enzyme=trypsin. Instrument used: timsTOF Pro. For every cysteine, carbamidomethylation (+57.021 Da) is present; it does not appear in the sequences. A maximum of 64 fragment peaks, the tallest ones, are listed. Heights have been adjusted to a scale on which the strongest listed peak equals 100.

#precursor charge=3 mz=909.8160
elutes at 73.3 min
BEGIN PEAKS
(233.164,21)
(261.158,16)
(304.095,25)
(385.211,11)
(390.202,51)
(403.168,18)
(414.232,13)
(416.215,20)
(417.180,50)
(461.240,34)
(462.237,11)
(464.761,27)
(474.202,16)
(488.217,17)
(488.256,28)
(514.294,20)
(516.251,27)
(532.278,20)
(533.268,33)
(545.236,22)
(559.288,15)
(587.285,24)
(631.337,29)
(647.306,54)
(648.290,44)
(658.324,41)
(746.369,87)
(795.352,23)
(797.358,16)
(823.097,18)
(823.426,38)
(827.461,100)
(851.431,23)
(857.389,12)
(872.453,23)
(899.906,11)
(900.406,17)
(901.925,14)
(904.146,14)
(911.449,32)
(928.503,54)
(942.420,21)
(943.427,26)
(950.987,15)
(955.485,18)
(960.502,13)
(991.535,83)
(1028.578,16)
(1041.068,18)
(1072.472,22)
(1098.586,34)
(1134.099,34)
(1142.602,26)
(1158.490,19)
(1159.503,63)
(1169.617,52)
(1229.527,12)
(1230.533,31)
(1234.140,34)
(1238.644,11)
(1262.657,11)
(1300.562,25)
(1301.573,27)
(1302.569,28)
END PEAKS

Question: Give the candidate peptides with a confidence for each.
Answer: IFEAADVPLKWESVDVTPVKSPDGK, 99%

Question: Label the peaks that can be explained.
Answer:
- y4, 416.215
- y6, 631.337
- y8, 827.461
- y8++, 414.232
- y9, 928.503
- y9++, 464.761
- y10++, 514.294
- y11, 1142.602
- y18++, 991.535
- y19++, 1041.068
- y20++, 1098.586
- y21++, 1134.099
- y22++, 1169.617
- y23++, 1234.140
- y23+++, 823.097
- b2, 261.158
- b3, 390.202
- b4, 461.240
- b5, 532.278
- b6, 647.306
- b7, 746.369
- b17++, 950.987
- b23++, 1262.657
- a2, 233.164
- prec-NH3+++, 904.146
- y23+++ M+1, 823.426
Probable co-eluting peptide: IGMDVAASEFFDEQEK (2+, m/z 908.41): b4 417.180, b5 516.251, b6 587.285, b7 658.324, y6 795.352, y7 942.420, y9 1158.490, y10 1229.527, y11 1300.562